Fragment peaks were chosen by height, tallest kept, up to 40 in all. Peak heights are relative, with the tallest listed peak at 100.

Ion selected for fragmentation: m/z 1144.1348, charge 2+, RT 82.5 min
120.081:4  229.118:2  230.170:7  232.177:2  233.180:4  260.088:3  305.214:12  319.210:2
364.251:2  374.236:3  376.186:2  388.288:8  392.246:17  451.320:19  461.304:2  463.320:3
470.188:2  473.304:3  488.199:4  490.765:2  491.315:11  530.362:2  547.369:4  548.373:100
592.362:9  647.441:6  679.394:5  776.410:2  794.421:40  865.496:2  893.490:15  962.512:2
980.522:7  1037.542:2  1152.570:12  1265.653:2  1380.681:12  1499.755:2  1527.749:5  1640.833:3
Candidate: [TMTpro]-SVTSDVSGDLDFLVPK[TMTpro] - high, 99%
Chemical formula: C90[13C]14H169N19[15N]4O33 | Monoisotopic mass: 2286.2604 Da | Share of listed intensity explained: 89% | Order taken from the database: none
Fragment assignments:
- 451.32: y1
- 548.37: y2
- 647.44: y3
- 392.25: b1
- 491.32: b2
- 592.36: b3
- 679.39: b4
- 794.42: b5
- 893.49: b6
- 980.52: b7
- 1037.54: b8
- 1152.57: b9
- 1265.65: b10
- 1380.68: b11
- 1527.75: b12
- 1640.83: b13
- 530.36: y2-H2O
- 473.30: b2-H2O
- 776.41: b5-H2O
- 962.51: b7-H2O
- 364.25: a1
- 463.32: a2
- 865.50: a6
- 1499.76: a12
- 229.12: int. DL
- 260.09: int. SGD
- 376.19: int. LDF
- 120.08: immonium F
- 305.21: tag ion

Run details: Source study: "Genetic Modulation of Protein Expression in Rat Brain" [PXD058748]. Source species: Rattus norvegicus. The sample: material: whole brain. Proteolysis was carried out with trypsin. Fragmentation: HCD; instrument: Orbitrap Fusion.